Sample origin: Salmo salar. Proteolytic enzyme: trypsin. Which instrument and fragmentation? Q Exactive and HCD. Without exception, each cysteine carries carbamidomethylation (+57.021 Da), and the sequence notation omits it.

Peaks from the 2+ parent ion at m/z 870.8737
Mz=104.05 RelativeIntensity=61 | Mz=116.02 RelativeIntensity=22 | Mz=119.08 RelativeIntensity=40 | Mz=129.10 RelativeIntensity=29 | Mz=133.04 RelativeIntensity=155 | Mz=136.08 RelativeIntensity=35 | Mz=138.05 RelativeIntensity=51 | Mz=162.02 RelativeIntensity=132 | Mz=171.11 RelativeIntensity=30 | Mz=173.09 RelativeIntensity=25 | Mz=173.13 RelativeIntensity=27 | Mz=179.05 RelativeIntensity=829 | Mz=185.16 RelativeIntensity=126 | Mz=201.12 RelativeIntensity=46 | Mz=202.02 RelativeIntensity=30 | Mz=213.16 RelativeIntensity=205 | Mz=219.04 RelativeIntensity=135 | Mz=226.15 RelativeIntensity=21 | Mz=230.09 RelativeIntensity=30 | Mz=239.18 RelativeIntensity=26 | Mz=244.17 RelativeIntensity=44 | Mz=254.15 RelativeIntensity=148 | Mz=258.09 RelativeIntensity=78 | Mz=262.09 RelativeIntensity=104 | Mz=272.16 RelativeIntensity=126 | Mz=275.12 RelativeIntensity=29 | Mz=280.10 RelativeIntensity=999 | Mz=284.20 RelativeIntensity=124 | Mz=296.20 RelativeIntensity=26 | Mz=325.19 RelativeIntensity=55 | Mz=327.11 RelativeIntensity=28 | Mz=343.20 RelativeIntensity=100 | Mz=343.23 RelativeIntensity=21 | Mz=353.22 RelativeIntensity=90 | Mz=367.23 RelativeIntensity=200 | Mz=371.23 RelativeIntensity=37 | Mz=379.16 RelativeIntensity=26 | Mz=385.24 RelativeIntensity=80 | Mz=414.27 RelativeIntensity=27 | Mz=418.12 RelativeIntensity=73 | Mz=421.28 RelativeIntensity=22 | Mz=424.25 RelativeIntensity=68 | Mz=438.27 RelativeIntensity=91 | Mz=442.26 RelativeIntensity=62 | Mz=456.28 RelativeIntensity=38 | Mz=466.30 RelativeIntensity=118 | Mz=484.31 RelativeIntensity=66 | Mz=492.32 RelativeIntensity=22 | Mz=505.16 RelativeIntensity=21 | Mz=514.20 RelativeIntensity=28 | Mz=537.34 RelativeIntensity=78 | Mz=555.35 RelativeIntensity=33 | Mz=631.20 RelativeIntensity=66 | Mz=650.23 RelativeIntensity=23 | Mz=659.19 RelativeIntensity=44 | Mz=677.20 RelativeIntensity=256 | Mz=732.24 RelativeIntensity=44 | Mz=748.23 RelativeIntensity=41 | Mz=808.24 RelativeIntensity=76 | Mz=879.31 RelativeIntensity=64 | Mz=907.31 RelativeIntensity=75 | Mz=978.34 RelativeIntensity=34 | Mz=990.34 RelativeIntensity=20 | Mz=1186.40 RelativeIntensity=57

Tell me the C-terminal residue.
Cysteine, written C.

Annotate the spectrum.
- immonium M, 104.05
- immonium C(cam), 133.04
- int VA, 171.11
- int AT, 173.09
- int TV-CO, 173.13
- y1, 179.05
- a2, 185.16
- int TV, 201.12
- b2, 213.16
- int PC-CO, 230.09
- int VAT-H2O, 254.15
- int PC, 258.09
- y2-H2O, 262.09
- int VAT, 272.16
- y2, 280.10
- b3, 284.20
- int ATVA, 343.20
- b4-H2O, 367.23
- int VATV, 371.23
- y3, 379.16
- b4, 385.24
- int PCC, 418.12
- b5-H2O, 466.30
- b5, 484.31
- int PCCS, 505.16
- b6-H2O, 537.34
- b6, 555.35
- int PCCSGD, 677.20
- y10, 1186.40

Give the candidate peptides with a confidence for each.
IVATVAPCCSGDMVTC, probability 0.99

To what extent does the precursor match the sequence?
m/z calculated: 870.8748. Resulting error: -1.3 ppm.

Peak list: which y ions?
y1, y2, y3 and y10.

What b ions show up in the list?
b2, b3, b4, b5 and b6.

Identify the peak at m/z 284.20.
The signal at m/z 284.20 is annotated b3: the first 3 residues (IVA), charge 1+.